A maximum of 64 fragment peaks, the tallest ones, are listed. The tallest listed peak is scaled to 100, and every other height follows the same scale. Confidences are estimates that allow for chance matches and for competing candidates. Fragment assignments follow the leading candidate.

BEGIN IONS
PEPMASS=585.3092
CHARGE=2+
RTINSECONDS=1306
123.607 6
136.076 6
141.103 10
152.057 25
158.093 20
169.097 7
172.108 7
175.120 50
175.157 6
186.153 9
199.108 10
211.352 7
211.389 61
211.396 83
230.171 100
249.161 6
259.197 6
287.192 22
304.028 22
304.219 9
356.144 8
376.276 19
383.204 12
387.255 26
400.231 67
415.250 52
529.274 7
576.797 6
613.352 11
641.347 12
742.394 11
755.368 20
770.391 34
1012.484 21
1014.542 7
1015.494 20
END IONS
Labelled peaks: y1+ at 175.120; y4+ at 400.231; y5+ at 529.274; y7+ at 755.368; b1+ at 287.192; b2+ at 415.250; b4+ at 641.347; b5+ at 770.391; y1-NH3+ at 158.093; y4-NH3+ at 383.204; a1+ at 259.197; a2+ at 387.255; a4+ at 613.352; a5+ at 742.394; precursor-NH3++ at 576.797; int PA-CO at 141.103; int PA at 169.097; int PEE at 356.144; whole tag at 230.171
Candidate sequences:
1. (+229.16)-GQPEEPAGR (99%)
Mods: a TMT 6/10/11-plex tag on the N-terminus
Formula: C46[13C]4H81N14[15N]O17
Calculated mass: 1168.6039 Da
Error: -0.1 ppm
Intensity explained: 60%
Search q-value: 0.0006
Protein's organism: Mus musculus
Precursor neutral mass: 1168.604 Da

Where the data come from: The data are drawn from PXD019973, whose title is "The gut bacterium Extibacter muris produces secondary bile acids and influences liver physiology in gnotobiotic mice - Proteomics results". The sample was prepared from Mus musculus. The sample: material: liver. The digesting enzyme was trypsin. Note that the instrument was Q Exactive HF.